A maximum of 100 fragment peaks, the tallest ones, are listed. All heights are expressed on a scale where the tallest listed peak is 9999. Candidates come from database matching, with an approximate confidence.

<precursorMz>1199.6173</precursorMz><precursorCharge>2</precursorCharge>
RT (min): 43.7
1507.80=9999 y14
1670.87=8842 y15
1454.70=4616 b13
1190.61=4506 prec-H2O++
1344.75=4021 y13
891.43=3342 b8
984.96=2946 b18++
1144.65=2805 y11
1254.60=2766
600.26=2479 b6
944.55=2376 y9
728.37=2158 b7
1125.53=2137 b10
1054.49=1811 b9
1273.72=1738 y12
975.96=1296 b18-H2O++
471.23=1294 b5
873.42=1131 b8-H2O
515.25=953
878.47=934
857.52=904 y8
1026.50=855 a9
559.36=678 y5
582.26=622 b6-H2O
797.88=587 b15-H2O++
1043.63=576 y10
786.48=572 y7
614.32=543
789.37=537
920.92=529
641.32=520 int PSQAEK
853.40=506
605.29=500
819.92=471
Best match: SPSQAEKYYAETVSALNEVLAK
How sure: 0.99
PTMs: none
Chemical formula: C106H168N26O37
Monoisotopic mass: 2397.2064 Da
Intensity explained: 89%
Bonds covered: 13 of 21
Measured neutral mass: 2397.220 Da

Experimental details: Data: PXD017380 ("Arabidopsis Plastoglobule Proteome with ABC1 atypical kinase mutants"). The sample analysed here came from Arabidopsis thaliana. Sample details: strain: Col-0; time: 2.5 weeks growth; medium: soil, 16 hour photoperiod. Digestion was done with trypsin. MS/MS acquired on Q Exactive.